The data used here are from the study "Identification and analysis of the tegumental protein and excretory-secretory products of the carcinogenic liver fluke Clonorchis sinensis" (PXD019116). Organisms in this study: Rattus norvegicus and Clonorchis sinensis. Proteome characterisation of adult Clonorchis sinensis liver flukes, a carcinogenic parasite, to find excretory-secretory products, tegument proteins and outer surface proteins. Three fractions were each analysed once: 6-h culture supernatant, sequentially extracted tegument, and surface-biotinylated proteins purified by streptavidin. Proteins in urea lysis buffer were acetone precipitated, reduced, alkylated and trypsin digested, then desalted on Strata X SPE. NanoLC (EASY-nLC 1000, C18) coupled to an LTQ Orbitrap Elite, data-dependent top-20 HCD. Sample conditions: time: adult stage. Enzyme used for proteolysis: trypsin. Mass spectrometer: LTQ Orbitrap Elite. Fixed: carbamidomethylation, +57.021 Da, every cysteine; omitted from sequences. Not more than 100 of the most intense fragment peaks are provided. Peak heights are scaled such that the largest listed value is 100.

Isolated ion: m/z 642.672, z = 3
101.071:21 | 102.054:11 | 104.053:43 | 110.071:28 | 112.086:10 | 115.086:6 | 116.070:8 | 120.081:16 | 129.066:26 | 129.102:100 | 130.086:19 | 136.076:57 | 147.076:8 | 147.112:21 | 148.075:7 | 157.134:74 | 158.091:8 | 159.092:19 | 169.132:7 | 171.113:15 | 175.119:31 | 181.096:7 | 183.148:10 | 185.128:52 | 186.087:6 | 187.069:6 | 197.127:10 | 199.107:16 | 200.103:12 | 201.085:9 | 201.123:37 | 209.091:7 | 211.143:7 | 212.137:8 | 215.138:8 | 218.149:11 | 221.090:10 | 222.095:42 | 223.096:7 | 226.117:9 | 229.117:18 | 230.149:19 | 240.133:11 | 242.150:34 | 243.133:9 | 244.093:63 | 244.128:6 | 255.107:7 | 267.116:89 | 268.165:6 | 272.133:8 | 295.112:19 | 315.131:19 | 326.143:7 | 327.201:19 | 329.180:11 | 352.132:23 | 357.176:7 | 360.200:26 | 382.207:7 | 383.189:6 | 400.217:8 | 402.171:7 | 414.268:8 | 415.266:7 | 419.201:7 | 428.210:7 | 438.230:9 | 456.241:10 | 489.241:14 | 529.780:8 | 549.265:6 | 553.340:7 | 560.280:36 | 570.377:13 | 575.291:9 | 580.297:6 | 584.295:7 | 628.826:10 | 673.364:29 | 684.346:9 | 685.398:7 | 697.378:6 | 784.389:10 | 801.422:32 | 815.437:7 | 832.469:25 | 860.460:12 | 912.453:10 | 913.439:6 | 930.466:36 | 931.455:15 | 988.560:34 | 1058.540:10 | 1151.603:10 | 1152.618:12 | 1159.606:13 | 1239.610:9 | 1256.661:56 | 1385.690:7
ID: LAGADLEPTKEQLAEANR
ID confidence: high
PTMs: none
Elemental formula: C81H136N24O30
Monoisotopic mass: 1924.9854 Da
Matched intensity: 40%
Backbone bonds with an ion: 14 of 17
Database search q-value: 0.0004
Order not shown by the fragments: L1-A2, A4-D5, A16-N17
Peak annotations: imm Q (101.07), imm E (102.05), imm R-NH3 (112.09), a2 (157.13), y1-NH3 (158.09), y1 (175.12), b2 (185.13), internal-AGA (200.10), b3 (242.15), internal-GAD (244.09), y2-NH3 (272.13), internal-EAN (315.13), internal-PTK (327.20), internal-GADL (357.18), y3 (360.20), a5 (400.22), b5 (428.21), internal-EPTK (456.24), y4 (489.24), y9²⁺ (529.78), y5 (560.28), y10²⁺ (580.30), y11²⁺ (628.83), y6 (673.36), y12-H2O²⁺ (684.35), y7-NH3 (784.39), y7 (801.42), y8-H2O (912.45), y8-NH3 (913.44), y8 (930.47), y10 (1159.61), y11 (1256.66), y12 (1385.69)